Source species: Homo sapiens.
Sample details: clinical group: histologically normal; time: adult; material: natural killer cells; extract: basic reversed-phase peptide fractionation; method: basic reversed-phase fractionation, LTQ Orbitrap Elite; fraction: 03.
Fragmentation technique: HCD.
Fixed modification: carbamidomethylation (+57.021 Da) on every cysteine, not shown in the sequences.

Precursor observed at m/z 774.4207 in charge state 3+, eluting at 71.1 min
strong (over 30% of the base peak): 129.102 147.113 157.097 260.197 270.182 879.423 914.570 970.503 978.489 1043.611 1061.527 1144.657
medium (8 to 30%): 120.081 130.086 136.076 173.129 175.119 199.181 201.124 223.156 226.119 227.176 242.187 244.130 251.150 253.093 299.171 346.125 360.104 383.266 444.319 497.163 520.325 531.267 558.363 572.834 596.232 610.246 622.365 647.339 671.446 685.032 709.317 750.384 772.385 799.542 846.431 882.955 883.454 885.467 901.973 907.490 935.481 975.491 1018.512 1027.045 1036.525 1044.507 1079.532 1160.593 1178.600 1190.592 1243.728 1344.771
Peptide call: (+42.01)-LILHDDEVTVTEDKINALIK - strong, 90%
PTMs: acetylation on the N-terminus
Theoretical neutral mass: 2320.2526 Da
Mass error: -5.3 ppm
Backbone bonds with an ion: 14 of 19
Protein: Large ribosomal subunit protein P1 (RPLP1, P05386)
Species: Homo sapiens
Observed mass: 2320.240 Da
Residues the ladder does not order: L1-I2, D5-V8, A17-L18
Annotated peaks: 147.113 is y1, 260.197 is y2, 444.319 is y4, 558.363 is y5, 671.446 is y6, 799.542 is y7, 914.570 is y8, 1043.611 is y9, 1144.657 is y10, 572.834 is y10²⁺, 1243.728 is y11, 622.365 is y11²⁺, 1344.771 is y12, 901.973 is y16²⁺, 970.503 is y17²⁺, 647.339 is y17³⁺, 1027.045 is y18²⁺, 685.032 is y18³⁺, 129.102 is y1-H2O, 130.086 is y1-NH3, 242.187 is y2-H2O, 299.171 is internal-INA, 346.125 is internal-TED, 360.104 is internal-DDE, 497.163 is internal-HDDE